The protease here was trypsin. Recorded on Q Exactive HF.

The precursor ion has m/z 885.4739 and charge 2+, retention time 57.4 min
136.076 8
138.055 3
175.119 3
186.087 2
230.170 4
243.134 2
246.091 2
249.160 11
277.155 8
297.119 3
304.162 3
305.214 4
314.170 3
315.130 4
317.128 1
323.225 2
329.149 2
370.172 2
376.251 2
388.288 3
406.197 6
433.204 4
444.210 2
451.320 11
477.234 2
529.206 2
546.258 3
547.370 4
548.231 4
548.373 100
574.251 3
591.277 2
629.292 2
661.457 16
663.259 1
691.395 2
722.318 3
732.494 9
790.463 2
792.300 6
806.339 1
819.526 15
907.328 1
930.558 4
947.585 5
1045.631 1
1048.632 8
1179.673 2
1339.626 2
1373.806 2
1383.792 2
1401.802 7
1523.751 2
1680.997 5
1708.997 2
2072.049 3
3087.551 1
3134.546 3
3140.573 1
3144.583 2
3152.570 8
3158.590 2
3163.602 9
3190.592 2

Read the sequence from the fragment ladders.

The uncharged mass of the precursor at m/z 885.4739 (2+) is 1768.933 Da.

y series | from C-terminus | start H2O + H+ (19.018):
y1 451.320: +432.302 = K(+304.21)
y2 548.373: +97.053 = P
y3 661.457: +113.084 = L/I
y4 732.494: +71.037 = A
y5 819.526: +87.032 = S
y6 947.585: +128.059 = Q
y7 1048.632: +101.047 = T
y8 1179.673: +131.041 = M
Gap between the last y ion and the whole peptide (MH+): 590.27 = an open gap

We read the b series from the N-terminus, starting from a proton (1.007):
b2 277.155: +276.148 = tentatively L/I + Y, order unknown
b3 406.197: +129.042 = E
b4 477.234: +71.037 = A
b5 591.277: +114.043 = N
b6 722.318: +131.041 = M

Result: [276.148 Da]EANMTQSALPK[+304.2071], incomplete where a mass is shown. L is written for L/I.

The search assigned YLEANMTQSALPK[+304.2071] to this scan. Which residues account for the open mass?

YL weighs 276.147, for the gap of 276.148.
Peptide mass: 1768.935 Da (calculated).

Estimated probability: 0.99
Peak annotations:
136.076,immonium Y
186.087,int(AN)
243.134,int(LE)
246.091,int(NM)
249.160,a2
277.155,b2
297.119,int(EAN-H2O)
305.214,tag ion
314.170,int(LEA)
315.130,int(EAN)
317.128,int(ANM)
406.197,b3
451.320,y1
477.234,b4
548.373,y2
574.251,b5-NH3
591.277,b5
661.457,y3
722.318,b6
732.494,y4
806.339,b7-NH3
819.526,y5
930.558,y6-NH3
947.585,y6
1048.632,y7
1179.673,y8